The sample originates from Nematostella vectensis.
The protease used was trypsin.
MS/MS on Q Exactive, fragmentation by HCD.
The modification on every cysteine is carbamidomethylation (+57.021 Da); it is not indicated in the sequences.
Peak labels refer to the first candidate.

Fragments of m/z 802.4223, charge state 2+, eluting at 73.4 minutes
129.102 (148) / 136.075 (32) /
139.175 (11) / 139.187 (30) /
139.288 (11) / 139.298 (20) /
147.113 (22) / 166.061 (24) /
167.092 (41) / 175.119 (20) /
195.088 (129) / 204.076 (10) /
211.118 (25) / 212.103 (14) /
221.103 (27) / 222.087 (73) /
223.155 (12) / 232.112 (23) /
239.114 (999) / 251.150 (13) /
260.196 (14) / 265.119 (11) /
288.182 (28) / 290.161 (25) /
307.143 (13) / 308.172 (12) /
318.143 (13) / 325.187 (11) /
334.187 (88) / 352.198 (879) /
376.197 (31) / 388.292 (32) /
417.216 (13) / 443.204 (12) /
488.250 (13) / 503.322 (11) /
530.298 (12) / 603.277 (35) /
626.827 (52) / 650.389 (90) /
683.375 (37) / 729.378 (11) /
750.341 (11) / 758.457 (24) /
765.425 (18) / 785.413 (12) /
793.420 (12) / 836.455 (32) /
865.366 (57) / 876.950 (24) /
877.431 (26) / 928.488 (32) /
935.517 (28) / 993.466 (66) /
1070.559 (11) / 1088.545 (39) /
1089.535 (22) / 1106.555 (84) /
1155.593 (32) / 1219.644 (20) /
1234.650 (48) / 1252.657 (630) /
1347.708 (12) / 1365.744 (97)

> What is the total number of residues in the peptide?
A total of 14 residues.

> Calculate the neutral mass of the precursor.
1602.830 Da, the result of (m/z minus 1.00728) times 2.

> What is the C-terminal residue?
That is lysine (K).

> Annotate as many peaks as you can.
y1+ +K (147.113), y2+ +I (260.196), y3+ +K (388.292), y4+ +D (503.322), y5+ +F (650.389), y6+ +D (765.425), y7+ +A (836.455), y8+ +V (935.517), y10+ +GY (1155.593), y11+ +P (1252.657), y11++ (626.827), y12+ +L (1365.744), y12++ (683.375), b2+ +TH (239.114), b3+ +L (352.198), b13++ (729.378), y1-H2O+ (129.102), y11-H2O+ (1234.650), b2-H2O+ (221.103), b3-H2O+ (334.187), a2+ (211.118), precursor-H2O++ (793.420), internal HL-CO (223.155), internal HL (251.150), internal PGY (318.143), internal PGYV (417.216), internal PGYVA (488.250), internal PGYVAD (603.277), imm Y (136.075)

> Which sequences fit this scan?
1) THLPGYVADFDKIK (fairly high, 90%)

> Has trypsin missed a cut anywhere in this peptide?
Missed after K12; count 1.

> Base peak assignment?
The peak at m/z 239.114 is the ion b2+, which here means the first 2 residues (TH), charge 1+.

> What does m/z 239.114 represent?
Peak at m/z 239.114, assigned b2+: the first 2 residues (TH), charge 1+.

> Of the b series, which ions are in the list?
b2, b3 and b13.